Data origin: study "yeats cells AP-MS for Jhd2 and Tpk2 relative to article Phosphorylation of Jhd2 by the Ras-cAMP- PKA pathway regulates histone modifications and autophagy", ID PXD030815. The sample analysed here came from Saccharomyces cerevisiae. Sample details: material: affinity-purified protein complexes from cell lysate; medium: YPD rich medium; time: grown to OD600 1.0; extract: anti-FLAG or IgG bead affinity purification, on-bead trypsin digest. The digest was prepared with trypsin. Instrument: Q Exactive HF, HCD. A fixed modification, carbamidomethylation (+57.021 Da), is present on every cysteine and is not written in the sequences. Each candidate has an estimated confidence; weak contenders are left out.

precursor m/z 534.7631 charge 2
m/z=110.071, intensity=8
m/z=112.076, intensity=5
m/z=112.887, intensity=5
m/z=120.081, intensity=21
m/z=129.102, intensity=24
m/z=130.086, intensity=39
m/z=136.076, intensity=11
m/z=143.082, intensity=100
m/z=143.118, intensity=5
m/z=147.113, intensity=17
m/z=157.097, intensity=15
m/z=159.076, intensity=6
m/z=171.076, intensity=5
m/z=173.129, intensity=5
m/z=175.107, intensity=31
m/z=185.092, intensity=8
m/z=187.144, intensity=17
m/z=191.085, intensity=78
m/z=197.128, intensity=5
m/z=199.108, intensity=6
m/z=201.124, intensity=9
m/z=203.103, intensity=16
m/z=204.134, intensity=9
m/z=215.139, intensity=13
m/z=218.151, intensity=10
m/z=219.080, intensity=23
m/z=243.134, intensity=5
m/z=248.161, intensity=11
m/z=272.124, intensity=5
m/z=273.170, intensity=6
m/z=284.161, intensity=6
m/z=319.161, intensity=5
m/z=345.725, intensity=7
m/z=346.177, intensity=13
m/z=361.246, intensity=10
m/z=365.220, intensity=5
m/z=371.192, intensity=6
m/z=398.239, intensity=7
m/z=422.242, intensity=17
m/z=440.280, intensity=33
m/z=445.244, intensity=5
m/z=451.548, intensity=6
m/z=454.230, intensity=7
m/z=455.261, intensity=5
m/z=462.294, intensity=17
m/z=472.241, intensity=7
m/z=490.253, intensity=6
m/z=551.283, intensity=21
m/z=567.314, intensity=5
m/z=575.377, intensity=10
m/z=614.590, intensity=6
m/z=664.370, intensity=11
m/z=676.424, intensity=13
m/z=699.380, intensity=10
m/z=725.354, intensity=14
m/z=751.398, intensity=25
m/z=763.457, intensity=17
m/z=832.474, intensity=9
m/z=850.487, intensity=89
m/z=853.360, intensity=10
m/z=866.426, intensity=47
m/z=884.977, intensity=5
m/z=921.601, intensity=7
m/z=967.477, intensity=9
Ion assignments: 147.113: y1 +K, 218.151: y2 +A, 365.220: y3 +F, 422.242: y4 +G, 551.283: y5 +E, 664.370: y6 +I, 751.398: y7 +S, 866.426: y8 +D, 967.477: y9 +T, 203.103: b2 +TT, 129.102: y1-H2O, 130.086: y1-NH3, 201.124: y2-NH3, 185.092: b2-H2O, 175.107: a2, 120.081: imm. F
Peptide matches: {"TTDSIEGFAK": "very high, 99%"}
Modifications: none
Calculated mass: 1067.5135 Da
Mass error: -1.7 ppm
Explained intensity: 31%
Backbone bonds with an ion: 9 of 9
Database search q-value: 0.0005
Protein: Isocitrate dehydrogenase [NADP] cytoplasmic (IDP2, P41939)
Neutral mass: 1067.512 Da
Order not fixed by the main ion series: none